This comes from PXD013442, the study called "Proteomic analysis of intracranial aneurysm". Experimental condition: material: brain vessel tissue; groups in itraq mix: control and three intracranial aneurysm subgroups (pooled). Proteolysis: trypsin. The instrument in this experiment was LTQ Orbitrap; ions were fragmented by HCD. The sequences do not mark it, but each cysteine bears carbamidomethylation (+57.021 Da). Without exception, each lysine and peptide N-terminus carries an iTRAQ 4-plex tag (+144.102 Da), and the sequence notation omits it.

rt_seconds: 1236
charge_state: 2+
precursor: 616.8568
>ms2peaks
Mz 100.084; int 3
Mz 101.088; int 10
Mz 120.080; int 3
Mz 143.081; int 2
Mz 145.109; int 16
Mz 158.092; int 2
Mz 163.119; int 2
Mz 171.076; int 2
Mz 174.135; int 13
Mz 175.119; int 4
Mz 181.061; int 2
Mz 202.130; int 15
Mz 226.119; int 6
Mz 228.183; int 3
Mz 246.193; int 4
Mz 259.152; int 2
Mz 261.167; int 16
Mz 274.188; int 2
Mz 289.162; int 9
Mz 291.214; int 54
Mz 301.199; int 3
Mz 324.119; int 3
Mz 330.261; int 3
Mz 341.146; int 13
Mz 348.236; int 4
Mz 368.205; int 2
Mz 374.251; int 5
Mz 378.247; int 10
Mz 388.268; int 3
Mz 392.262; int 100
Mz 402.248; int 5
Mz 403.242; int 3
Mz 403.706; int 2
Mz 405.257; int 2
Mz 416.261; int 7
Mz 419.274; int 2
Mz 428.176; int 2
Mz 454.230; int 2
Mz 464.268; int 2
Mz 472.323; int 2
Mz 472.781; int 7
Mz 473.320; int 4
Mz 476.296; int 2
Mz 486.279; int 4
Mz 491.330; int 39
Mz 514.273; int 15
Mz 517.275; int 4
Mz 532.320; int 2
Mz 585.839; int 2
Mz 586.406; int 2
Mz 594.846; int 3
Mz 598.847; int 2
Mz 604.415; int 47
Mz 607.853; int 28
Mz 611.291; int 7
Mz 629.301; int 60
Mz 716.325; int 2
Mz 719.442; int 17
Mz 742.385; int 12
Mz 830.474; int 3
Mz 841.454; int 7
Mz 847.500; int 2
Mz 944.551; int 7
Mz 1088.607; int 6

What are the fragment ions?
y1 = 291.214, y2 = 392.262, y3 = 491.330, y4 = 604.415, y5 = 719.442, y6 = 847.500, y7 = 944.551, y7(2+) = 472.781, b1 = 202.130, b2 = 289.162, b4 = 514.273, b5 = 629.301, b6 = 742.385, b7 = 841.454, y1-NH3 = 274.188, y2-H2O = 374.251, y3-H2O = 473.320, y4-H2O = 586.406, y6-NH3 = 830.474, y7-NH3(2+) = 464.268, b3-H2O = 368.205, b5-H2O = 611.291, a1 = 174.135, a2 = 261.167, a4 = 486.279, prec-H2O(2+) = 607.853, int. PQ = 226.119, int. PQD = 341.146, int. SPQD = 428.176, int. PQDL = 454.230, whole tag = 145.109

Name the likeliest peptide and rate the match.
GSPQDLVTK (confident)

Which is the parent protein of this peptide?
Collagen alpha-1(XII) chain (COL12A1, Q99715), residues 906 to 914.

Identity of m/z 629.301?
Peak at m/z 629.301, assigned b5: the first 5 residues (GSPQD), charge 1+.

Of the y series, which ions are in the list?
y1, y2, y3, y4, y5, y6 and y7.

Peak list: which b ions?
b1, b2, b4, b5, b6 and b7.